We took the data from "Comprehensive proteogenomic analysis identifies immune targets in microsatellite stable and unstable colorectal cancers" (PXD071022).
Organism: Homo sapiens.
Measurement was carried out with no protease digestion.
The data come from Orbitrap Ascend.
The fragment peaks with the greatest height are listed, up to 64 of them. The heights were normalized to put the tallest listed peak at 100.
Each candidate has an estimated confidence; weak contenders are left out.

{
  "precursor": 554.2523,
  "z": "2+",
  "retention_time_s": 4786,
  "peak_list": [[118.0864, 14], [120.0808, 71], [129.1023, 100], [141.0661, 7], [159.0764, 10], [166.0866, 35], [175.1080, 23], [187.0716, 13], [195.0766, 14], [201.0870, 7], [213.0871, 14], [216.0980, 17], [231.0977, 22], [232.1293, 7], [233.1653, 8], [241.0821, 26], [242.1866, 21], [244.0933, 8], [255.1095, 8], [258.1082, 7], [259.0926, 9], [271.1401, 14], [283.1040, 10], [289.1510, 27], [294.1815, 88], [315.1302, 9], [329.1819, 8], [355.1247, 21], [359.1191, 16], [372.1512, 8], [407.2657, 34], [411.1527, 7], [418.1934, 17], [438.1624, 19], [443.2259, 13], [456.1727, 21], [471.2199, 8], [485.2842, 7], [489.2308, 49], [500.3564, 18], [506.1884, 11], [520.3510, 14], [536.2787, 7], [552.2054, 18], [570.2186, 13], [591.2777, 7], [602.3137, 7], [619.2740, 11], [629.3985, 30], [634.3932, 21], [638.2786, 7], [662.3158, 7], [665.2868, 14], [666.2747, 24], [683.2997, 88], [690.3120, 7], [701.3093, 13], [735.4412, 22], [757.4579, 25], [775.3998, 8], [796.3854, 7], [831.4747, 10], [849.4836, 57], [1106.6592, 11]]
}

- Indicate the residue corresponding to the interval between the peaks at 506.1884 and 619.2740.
  The gap equals 113.0856 and corresponds to leucine or isoleucine (L/I), which has a residue mass of 113.0841.

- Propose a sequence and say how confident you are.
  GEGDFLAEGGGV (very high, 99%)

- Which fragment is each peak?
  118.0864  y1
175.1080  y2
232.1293  y3
289.1510  y4
418.1934  y5
489.2308  y6
602.3137  y7
187.0716  b2
244.0933  b3
359.1191  b4
506.1884  b5
619.2740  b6
690.3120  b7
271.1401  y4-H2O
471.2199  y6-H2O
159.0764  a2
216.0980  a3
591.2777  a6
662.3158  a7
258.1082  AEG internal
315.1302  AEGG internal
120.0808  Imm-F
Further peaks fit a co-eluting peptide: EENTNILKF, 2+, precursor 554.29. Ions: y1 166.0866, b2 259.0926, y2 294.1815, y3 407.2657, y4 520.3510, y5 634.3932, b6 701.3093, y6 735.4412, y7 849.4836